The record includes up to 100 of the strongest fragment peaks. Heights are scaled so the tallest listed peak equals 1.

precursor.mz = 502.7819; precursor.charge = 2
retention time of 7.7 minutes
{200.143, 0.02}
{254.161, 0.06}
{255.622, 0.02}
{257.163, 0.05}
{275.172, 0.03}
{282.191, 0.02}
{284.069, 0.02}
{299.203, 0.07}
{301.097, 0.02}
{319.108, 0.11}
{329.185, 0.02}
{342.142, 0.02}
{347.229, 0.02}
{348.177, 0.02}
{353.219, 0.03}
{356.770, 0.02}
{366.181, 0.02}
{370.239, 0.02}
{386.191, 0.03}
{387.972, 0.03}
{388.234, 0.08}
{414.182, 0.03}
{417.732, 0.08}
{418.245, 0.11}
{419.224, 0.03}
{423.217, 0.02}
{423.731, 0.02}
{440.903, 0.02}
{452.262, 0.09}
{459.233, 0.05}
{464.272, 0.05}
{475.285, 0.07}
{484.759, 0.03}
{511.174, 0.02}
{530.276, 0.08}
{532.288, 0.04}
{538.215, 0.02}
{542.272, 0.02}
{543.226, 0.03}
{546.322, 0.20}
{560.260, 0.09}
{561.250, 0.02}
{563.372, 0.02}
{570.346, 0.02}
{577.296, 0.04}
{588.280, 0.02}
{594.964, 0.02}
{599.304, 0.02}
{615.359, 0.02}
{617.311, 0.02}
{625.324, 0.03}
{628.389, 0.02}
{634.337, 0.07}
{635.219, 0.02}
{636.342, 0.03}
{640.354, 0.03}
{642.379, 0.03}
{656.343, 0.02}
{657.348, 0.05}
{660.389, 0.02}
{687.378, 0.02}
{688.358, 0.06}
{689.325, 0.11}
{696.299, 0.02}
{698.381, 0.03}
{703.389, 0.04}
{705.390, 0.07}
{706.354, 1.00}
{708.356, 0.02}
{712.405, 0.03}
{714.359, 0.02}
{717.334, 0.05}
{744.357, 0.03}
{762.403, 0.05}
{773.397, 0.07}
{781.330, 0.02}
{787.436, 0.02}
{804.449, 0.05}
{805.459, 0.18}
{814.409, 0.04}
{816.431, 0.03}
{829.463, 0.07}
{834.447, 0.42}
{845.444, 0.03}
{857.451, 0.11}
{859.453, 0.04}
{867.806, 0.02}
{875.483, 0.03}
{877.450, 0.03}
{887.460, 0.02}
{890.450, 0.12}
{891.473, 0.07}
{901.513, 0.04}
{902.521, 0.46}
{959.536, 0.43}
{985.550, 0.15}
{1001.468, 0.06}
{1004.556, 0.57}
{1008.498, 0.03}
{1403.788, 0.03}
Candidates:
1. [Carbamidomethyl]-LKC[Carbamidomethyl]ASLQK (confidence 0.85)
2. other (confidence 0.15)
Modifications: carbamidomethylation on the N-terminus and carbamidomethylation on C3; Formula: C42H77N13O13S; Precursor error: +0.8 ppm; Backbone bonds with an ion: 6 of 7; Taxon: Homo sapiens; Measured neutral mass: 1003.549 Da
Peak labels:
ion	m/z
y2	275.172
y4	475.285
y5	546.322
y6	706.354
y7	834.447
y7²⁺	417.732
b2	299.203
b3	459.233
b4	530.276
b5	617.311
y6-H2O	688.358
y6-NH3	689.325
y7-H2O	816.431
b5-H2O	599.304
precursor	1004.556
internal-C[Carbamidomethyl]AS-H2O	301.097
internal-C[Carbamidomethyl]AS	319.108

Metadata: The sample material stems from Homo sapiens. The study asks which factors drive structural valve deterioration of bioprosthetic heart valves fixed with ethylene glycol diglycidyl ether (EGDE) instead of glutaraldehyde. Proteomes of EGDE-treated bioprosthetic valves explanted because of structural valve deterioration were compared with native aortic valves excised for calcific aortic valve disease. The peptides come from proteins digested with trypsin. The instrument in this experiment was maXis.